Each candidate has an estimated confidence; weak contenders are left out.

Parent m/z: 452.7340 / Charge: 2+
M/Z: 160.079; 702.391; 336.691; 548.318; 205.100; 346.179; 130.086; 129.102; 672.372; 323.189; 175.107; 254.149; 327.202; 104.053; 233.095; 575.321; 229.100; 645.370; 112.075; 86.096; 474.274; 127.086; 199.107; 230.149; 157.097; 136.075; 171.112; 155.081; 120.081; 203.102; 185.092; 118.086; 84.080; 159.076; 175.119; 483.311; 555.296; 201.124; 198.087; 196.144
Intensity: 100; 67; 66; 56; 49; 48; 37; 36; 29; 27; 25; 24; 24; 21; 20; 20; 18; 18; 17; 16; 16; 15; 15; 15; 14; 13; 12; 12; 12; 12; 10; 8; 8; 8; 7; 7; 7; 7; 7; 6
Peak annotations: Imm-K-NH3 84.080, Imm-M 104.053, y1 118.086, a2 205.100, b2 233.095, internal PTK 327.202, y6^2 336.691, y3 346.179, y4 474.274, internal PTKPM 555.296, y5 575.321, y6 672.372
Best match: MTPTKPMV
Estimated confidence: near certain
Runners-up: none found
Modifications: none | Molecular formula: C39H69N9O11S2 | Precursor error: -2.6 ppm | Intensity explained: 34% | Bond coverage: 5 of 7 | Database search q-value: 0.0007 | Specificity: one end was not made by the enzyme

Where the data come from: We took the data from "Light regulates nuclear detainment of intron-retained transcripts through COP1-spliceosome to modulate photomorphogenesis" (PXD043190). Material from Arabidopsis thaliana was analysed. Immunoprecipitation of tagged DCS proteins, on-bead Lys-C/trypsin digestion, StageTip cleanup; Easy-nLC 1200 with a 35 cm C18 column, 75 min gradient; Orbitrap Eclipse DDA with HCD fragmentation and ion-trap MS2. Recorded for this sample: genotype: DCS2 overexpression (YFP tag); treatment: immunoprecipitation bait DCS2 (YFP tag). The digesting enzyme was trypsin. Fragmentation was carried out by HCD.